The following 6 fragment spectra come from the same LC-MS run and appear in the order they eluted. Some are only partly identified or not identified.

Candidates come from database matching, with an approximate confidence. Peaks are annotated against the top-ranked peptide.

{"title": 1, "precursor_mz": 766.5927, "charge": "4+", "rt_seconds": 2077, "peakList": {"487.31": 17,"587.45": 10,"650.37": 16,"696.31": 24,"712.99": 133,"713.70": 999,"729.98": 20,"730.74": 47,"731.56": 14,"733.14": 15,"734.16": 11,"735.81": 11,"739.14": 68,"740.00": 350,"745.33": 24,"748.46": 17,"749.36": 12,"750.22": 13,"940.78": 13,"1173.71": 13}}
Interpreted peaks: -
Shortlist:
1. [TMT6plex]-SISQSSTDSYSSAASYTDSSDDETSPR picked at isotope +3 (0.55)
Precursor neutral mass: 3062.342 Da (M+3 peak)

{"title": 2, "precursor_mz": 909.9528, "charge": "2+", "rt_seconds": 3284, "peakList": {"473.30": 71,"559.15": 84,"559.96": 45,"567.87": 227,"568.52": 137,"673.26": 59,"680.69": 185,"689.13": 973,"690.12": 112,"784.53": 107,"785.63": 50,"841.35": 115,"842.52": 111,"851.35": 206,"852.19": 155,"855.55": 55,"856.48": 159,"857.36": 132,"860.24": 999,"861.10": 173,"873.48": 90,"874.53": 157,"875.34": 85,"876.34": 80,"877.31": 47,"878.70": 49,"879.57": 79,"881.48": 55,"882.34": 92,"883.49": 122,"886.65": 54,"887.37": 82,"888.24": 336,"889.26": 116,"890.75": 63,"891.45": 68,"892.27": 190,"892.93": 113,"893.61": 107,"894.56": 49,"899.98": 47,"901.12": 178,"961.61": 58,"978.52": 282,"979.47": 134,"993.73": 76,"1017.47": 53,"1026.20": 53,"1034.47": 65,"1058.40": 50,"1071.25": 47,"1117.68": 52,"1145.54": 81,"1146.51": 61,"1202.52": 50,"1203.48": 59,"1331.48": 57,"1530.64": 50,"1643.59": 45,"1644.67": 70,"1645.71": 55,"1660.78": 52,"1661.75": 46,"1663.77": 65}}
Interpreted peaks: 473.30 -> y4, 673.26 -> b3, 784.53 -> y7, 785.63 -> y7 13C, 856.48 -> b5-H2O, 874.53 -> b5, 875.34 -> b5 13C, 1017.47 -> b6-NH3, 1034.47 -> b6, 1058.40 -> y9, 1145.54 -> y10, 1146.51 -> y10 13C, 1331.48 -> y11, 1530.64 -> b11
Shortlist:
1. [TMT6plex]-EQWSNC[Carbamidomethyl]PTIGQIR picked at isotope +1 (0.40)
Precursor neutral mass: 1817.891 Da (M+1 peak)

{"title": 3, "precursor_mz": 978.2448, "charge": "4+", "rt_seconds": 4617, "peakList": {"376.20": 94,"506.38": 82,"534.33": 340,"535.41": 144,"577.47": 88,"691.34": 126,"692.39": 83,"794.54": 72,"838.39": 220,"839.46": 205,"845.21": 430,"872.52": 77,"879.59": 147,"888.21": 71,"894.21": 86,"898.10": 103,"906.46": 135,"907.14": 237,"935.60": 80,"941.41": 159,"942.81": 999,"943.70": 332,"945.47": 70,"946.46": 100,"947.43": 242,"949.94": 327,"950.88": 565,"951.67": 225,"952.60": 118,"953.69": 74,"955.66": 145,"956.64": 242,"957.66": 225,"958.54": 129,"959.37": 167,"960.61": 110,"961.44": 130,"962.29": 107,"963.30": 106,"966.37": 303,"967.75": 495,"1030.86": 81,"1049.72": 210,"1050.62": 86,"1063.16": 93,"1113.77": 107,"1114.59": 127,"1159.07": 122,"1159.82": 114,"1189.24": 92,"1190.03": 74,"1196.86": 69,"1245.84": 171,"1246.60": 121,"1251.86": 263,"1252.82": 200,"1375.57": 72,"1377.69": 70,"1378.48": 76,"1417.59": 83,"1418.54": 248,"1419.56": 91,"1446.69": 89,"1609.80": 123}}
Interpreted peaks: -
Shortlist: unassigned
Precursor neutral mass: 3908.950 Da

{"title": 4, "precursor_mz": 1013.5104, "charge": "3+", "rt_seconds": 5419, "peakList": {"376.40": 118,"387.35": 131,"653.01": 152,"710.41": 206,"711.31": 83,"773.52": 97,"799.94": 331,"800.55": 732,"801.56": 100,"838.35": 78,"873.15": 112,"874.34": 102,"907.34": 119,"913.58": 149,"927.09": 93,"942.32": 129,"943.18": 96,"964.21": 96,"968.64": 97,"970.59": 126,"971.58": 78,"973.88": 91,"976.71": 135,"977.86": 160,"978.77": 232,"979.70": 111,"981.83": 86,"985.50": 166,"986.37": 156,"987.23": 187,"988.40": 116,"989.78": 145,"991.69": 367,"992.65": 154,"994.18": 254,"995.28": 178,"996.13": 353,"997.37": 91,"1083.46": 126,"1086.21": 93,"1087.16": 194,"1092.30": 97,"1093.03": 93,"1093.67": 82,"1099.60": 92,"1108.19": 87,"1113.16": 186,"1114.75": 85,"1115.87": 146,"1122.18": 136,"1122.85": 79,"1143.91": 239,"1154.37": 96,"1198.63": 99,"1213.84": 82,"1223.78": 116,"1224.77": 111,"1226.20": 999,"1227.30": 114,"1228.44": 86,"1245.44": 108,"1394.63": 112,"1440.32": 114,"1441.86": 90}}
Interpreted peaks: -
Shortlist: none found
Precursor neutral mass: 3037.509 Da

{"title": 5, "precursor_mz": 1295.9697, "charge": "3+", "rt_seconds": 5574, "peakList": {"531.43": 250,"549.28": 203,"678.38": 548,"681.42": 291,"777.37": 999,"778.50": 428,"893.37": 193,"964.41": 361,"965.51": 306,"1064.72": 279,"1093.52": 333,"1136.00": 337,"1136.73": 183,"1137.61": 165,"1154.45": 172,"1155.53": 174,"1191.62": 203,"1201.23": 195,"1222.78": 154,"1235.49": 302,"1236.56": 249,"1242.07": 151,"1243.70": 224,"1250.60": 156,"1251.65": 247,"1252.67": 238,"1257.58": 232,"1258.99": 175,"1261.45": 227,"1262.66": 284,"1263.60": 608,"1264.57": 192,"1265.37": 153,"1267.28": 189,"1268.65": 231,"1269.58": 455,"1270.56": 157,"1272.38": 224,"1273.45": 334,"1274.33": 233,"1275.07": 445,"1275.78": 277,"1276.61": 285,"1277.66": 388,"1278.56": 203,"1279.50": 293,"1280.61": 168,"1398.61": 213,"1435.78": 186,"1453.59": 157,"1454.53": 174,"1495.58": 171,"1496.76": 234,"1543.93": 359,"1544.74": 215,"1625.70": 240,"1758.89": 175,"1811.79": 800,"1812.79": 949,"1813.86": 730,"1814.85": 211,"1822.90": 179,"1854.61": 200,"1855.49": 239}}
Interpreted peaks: 531.43 -> b3, 549.28 -> y9^2, 678.38 -> b4, 777.37 -> b5, 778.50 -> b5 13C, 964.41 -> y25^3, 1279.50 -> b21^2, 1435.78 -> b11-H2O, 1453.59 -> b11, 1454.53 -> b11 13C, 1495.58 -> y13-H2O, 1811.79 -> b14, 1812.79 -> b14 13C
Shortlist:
1. [TMT6plex]-TISFVGC[Carbamidomethyl]MSQIVC[Carbamidomethyl]VHFFAGGEMVLLVTM[Oxidation]AYDR picked at isotope +2 (0.15)
2. [TMT6plex]-RTGRPFMC[Carbamidomethyl]M[Oxidation]IMAASEPRALDWVASAN[Deamidated]LLDDIM picked at isotope +1 (0.10)
Precursor neutral mass: 3884.887 Da (M+2 peak)

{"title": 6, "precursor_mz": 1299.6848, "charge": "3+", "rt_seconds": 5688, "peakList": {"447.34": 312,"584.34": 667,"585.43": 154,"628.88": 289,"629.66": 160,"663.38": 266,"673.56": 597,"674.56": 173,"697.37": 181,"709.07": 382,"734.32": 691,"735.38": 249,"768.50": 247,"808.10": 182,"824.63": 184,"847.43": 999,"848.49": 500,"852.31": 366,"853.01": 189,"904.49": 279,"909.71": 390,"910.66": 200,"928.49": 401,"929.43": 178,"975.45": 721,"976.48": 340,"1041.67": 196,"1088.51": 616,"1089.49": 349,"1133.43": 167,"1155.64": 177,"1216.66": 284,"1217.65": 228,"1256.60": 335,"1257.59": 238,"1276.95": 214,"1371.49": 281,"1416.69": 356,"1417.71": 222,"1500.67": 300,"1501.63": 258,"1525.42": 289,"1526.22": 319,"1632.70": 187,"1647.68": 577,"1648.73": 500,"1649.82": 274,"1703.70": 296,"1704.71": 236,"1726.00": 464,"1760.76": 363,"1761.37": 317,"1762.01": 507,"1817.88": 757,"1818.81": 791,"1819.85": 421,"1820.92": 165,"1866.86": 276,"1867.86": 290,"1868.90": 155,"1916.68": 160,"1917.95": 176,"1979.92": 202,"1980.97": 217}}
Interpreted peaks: 447.34 -> y2, 584.34 -> y3, 585.43 -> y3 13C, 628.88 -> y9^2, 663.38 -> b4, 697.37 -> y4, 734.32 -> b5, 735.38 -> b5 13C, 768.50 -> y5, 824.63 -> y12^2, 847.43 -> b6, 848.49 -> b6 13C, 904.49 -> b7, 928.49 -> y6, 929.43 -> y6 13C, 975.45 -> b8, 976.48 -> b8 13C, 1041.67 -> y7, 1088.51 -> b9, 1089.49 -> b9 13C, 1155.64 -> y8, 1216.66 -> b10, 1217.65 -> b10 13C, 1256.60 -> y9, 1257.59 -> y9 13C, 1371.49 -> b24^2 or y10, 1416.69 -> b12, 1417.71 -> b12 13C, 1500.67 -> y11, 1501.63 -> y11 13C, 1525.42 -> y26^2, 1632.70 -> b14, 1647.68 -> y12, 1648.73 -> y12 13C, 1703.70 -> b15, 1704.71 -> b15 13C, 1761.37 -> b31^2, 1817.88 -> y14, 1818.81 -> y14 13C, 1866.86 -> b16, 1867.86 -> b16 13C, 1979.92 -> b17, 1980.97 -> b17 13C
Shortlist:
1. [TMT6plex]-FQSAAIGALQEASEAYLVGLFEDTNLC[Carbamidomethyl]AIHAK[TMT6plex] picked at isotope +1 (0.70)
2. [TMT6plex]-FQSAAIGALQEASEAYLVGLFEDTN[Deamidated]LC[Carbamidomethyl]AIHAK[TMT6plex] (0.05)
Precursor neutral mass: 3896.033 Da (M+1 peak)

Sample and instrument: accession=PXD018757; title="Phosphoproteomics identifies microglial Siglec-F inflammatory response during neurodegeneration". Organism: Mus musculus. Experimental condition: method: TMT labelled, phosphopeptide enrichment, LC-MS/MS. The proteins had been digested by trypsin. Spectra were acquired by CID fragmentation. Fragment masses are of low resolution, good to about 0.5 m/z.